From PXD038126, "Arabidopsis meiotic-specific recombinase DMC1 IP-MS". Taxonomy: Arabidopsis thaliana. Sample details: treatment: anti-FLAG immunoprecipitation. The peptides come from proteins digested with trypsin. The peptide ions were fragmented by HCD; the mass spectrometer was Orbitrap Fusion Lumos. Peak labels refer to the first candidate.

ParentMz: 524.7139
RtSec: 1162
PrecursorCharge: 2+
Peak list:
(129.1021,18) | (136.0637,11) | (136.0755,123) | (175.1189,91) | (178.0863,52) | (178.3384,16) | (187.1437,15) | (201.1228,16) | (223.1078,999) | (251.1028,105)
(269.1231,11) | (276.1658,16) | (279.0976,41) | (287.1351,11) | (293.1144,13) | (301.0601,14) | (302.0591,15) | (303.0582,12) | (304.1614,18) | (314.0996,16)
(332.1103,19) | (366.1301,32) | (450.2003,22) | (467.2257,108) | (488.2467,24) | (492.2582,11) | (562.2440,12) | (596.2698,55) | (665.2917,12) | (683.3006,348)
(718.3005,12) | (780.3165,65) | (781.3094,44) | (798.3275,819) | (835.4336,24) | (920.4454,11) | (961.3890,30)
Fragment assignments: Y immonium at 136.0755 | y1 at 175.1189 | a2 at 223.1078 | b2 at 251.1028 | internal-YD at 279.0976 | y2-NH3 at 287.1351 | internal-EY at 293.1144 | y2 at 304.1614 | internal-DSE-H2O at 314.0996 | internal-DSE at 332.1103 | b3 at 366.1301 | y3-NH3 at 450.2003 | y3 at 467.2257 | y4 at 596.2698 | y5-H2O at 665.2917 | y5 at 683.3006 | y6-H2O at 780.3165 | y6 at 798.3275 | y7 at 961.3890
Sequence: SYDSEYER (prob. 99%)
Formula: C44H61N11O19
Mass error: -1.2 ppm
Backbone bonds with an ion: 7 of 7
Residues whose order the peaks leave open: none